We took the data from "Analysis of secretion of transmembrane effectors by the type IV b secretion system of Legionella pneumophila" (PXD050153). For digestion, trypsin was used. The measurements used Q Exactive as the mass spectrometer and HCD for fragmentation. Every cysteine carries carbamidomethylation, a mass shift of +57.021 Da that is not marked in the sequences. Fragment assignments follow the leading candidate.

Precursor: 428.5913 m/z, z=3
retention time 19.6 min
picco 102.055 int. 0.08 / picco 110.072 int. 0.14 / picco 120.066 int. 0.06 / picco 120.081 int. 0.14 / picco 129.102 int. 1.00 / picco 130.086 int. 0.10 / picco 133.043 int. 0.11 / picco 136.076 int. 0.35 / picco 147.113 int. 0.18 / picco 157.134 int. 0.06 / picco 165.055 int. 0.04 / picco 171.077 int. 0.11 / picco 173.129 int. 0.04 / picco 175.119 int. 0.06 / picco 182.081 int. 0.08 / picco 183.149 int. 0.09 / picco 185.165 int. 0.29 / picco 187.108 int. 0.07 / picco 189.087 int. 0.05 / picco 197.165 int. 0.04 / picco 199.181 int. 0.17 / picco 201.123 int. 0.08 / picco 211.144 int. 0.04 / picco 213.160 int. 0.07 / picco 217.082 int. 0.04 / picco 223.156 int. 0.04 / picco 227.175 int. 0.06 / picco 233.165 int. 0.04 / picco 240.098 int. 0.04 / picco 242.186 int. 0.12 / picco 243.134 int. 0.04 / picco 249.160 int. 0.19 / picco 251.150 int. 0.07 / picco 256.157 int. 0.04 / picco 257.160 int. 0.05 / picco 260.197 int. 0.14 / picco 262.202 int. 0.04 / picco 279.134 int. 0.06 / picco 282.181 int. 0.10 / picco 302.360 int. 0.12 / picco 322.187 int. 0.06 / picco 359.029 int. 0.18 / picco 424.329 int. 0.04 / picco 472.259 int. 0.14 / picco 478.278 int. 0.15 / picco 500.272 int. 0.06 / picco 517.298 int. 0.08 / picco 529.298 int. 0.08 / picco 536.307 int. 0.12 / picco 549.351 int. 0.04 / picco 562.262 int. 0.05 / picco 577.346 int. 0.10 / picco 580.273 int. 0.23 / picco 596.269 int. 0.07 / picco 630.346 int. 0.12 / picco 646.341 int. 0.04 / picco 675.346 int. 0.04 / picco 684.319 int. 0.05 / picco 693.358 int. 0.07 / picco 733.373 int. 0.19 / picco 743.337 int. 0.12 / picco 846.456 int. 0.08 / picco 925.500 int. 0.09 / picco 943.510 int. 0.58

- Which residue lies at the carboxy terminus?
  That is lysine (K).

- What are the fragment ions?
  147.11 -> y1 | 260.20 -> y2 | 517.30 -> y4 | 646.34 -> y5 | 733.37 -> y6 | 846.46 -> y7 | 943.51 -> y8 | 472.26 -> y8²⁺ | 536.31 -> y9²⁺ | 213.16 -> b2 | 129.10 -> y1-H2O | 130.09 -> y1-NH3 | 242.19 -> y2-H2O | 500.27 -> y4-NH3 | 925.50 -> y8-H2O | 211.14 -> b4-NH3²⁺ | 185.17 -> a2 | 684.32 -> int PLSEQE | 102.06 -> imm(E)

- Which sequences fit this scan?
  VLKPLSEQELK (confidence 99%)

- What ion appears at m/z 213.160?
  The peak at m/z 213.160 is assigned to b2, which represents the first 2 residues (VL), charge 1+.

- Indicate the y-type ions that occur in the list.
  y1, y2, y4, y5, y6, y7, y8 and y9.

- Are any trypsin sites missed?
  Zero missed sites.